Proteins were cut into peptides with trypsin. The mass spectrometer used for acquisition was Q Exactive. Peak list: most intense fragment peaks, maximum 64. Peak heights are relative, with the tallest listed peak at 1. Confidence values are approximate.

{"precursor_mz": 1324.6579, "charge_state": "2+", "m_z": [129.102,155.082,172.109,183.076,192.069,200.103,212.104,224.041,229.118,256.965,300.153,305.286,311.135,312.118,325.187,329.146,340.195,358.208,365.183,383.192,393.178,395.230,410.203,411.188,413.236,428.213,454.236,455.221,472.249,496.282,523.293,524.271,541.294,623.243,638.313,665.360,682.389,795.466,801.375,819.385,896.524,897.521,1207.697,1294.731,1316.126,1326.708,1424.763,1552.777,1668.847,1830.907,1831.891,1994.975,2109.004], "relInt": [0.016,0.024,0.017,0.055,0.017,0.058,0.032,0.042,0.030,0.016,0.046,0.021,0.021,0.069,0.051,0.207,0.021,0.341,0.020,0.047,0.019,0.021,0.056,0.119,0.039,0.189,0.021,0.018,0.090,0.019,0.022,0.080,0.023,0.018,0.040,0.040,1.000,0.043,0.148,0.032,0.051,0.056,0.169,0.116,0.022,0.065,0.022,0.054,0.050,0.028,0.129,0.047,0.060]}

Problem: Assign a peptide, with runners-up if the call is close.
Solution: QAEVINYYDEESPTITIPLNPNK
Est. probability: 99%

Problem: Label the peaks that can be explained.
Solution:
129.102: y1-H2O
172.109: a2
183.076: b2-NH3
200.103: b2
212.104: int(NP)
229.118: int(EV)
300.153: int(AEV)
311.135: b3-H2O
312.118: b3-NH3
325.187: int(PLN)
329.146: b3
340.195: y3-H2O
358.208: y3
410.203: b4-H2O
411.188: b4-NH3
413.236: int(AEVI)
428.213: b4
455.221: y4-NH3
472.249: y4
523.293: b5-H2O
524.271: b5-NH3
541.294: b5
638.313: b6-NH3
665.360: y6-NH3
682.389: y6
795.466: y7
801.375: b7-NH3
896.524: y8
897.521: y8 isotope
1207.697: y11
1294.731: y12
1316.126: parent-NH3++
1830.907: y16

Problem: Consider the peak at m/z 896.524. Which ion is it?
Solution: That's y8 at m/z 896.524, in other words the last 8 residues (TIPLNPNK), charge 1+.

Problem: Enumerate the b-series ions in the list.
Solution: b2, b3, b4 and b5.